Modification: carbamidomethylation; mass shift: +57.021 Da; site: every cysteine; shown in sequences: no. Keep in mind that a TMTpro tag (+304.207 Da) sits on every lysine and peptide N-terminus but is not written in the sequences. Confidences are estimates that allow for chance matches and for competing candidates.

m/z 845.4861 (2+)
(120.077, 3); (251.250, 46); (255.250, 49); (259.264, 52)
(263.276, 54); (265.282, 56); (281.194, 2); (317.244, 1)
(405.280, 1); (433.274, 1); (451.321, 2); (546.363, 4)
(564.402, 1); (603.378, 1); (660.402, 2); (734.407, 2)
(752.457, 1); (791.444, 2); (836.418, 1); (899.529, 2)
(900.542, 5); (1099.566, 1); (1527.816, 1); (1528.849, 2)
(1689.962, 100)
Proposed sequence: GALGGMFGMLK - fairly high, 90%
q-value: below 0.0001
Neutral mass: 1688.958 Da
Order not fixed by the main ion series: G1-A2, G8-M9
Assigned peaks: 1689.962 precursor, 546.363 b3, 660.402 b5, 451.321 y1, 899.529 y5, 791.444 b6, 752.457 y4, 564.402 y2, 405.280 a2, 603.378 b4, 433.274 b2

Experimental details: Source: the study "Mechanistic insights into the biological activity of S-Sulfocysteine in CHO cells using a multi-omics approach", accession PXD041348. Material from Cricetulus griseus was analysed. Sample conditions: run type: fraction series; strain: CHO-K1 GS; material: cells; extract: tryptic peptides, high pH reversed-phase fraction; fraction: fraction 4. For digestion, trypsin was used. Mass spectrometer: timsTOF Pro.